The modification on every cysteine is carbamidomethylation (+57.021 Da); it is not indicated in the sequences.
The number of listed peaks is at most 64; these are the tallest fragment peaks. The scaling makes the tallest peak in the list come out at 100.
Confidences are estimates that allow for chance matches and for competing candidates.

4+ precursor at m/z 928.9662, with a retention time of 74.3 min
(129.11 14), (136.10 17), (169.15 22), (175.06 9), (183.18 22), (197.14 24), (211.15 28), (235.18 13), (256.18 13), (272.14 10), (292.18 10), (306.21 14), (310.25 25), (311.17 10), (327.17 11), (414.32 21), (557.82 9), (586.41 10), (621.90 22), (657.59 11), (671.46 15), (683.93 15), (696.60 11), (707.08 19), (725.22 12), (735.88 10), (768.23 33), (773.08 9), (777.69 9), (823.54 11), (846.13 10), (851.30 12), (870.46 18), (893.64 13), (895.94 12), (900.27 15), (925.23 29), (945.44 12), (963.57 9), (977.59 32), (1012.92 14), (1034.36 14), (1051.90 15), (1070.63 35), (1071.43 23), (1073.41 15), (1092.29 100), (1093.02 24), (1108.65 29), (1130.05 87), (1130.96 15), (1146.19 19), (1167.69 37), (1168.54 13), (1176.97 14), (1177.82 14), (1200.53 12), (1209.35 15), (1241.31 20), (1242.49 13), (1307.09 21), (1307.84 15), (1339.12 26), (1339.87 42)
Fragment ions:
y4+ 414.32
y8+ 870.46
y16++ 846.13
y20++ 1034.36
b3+ +GVV 256.18
b4+ +A 327.17
b12++ 586.41
b13++ +A 621.90
b14++ +V 671.46
b15++ +A 707.08
b28-H2O++ 1339.87
a2+ or y1-H2O+ 129.11
y12++ or y20-H2O+++ 683.93
Imm-Y 136.10
Top candidate: GVVAYSSGNHAQAVAYAAAAYGVPAHIVM(ox)PEETPAVK
Probability correct: 90%
Mods: oxidation on M29
Theoretical neutral mass: 3711.8355 Da
Precursor mass error: +0.0 ppm
Share of listed intensity explained: 19%
Cleavages seen: 10 of 36
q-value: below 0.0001
Precursor neutral mass: 3711.836 Da
Stretches of unproven order: G1-V3, Y5-Q12, Y16-A17, A18-Y21, G22-M29, P30-T33, P34-K37

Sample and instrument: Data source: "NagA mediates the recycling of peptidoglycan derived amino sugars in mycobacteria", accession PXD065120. Sampled organism(s): Mycolicibacterium smegmatis. Experimental condition: material: whole cells; medium: Middlebrook 7H9; time: mid-exponential phase (OD600 0.8); genotype: wild type. The digest was prepared with trypsin. MS used: Orbitrap Fusion. Fragment masses are of low resolution, good to about 0.5 m/z.